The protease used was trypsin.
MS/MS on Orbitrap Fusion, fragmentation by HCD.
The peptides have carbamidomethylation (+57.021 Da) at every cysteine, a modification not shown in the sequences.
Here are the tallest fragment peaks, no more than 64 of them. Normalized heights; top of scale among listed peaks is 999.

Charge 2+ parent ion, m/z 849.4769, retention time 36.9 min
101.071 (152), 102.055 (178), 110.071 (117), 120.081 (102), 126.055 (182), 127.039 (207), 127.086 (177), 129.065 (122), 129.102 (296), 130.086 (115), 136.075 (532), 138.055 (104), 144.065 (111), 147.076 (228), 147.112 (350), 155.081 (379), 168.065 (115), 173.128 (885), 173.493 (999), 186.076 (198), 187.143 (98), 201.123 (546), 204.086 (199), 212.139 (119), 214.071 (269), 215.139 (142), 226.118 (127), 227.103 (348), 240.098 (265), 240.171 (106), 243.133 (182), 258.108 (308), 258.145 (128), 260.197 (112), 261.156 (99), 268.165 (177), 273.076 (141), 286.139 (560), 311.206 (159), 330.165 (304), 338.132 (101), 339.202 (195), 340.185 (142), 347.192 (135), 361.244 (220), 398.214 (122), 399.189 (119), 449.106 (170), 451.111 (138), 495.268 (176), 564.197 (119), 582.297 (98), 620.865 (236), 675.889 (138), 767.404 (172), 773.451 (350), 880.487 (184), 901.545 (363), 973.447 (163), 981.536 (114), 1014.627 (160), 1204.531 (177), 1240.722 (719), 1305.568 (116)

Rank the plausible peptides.
SIEQPEIKGNQITIK
Reliability: confident
Other contenders: none

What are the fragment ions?
y1 at 147.112; y2 at 260.197; y3 at 361.244; y7 at 773.451; y8 at 901.545; y9 at 1014.627; y11 at 1240.722; y11(2+) at 620.865; b2 at 201.123; b3 at 330.165; y1-H2O at 129.102; y1-NH3 at 130.086; y12-H2O(2+) at 675.889; a2 at 173.128; int PEI at 340.185; Imm-Q at 101.071; Imm-E at 102.055

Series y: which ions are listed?
y1, y2, y3, y7, y8, y9 and y11.

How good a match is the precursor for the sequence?
The mass error is +1.9 ppm, as the calculated m/z is 849.4753.

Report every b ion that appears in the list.
b2 and b3.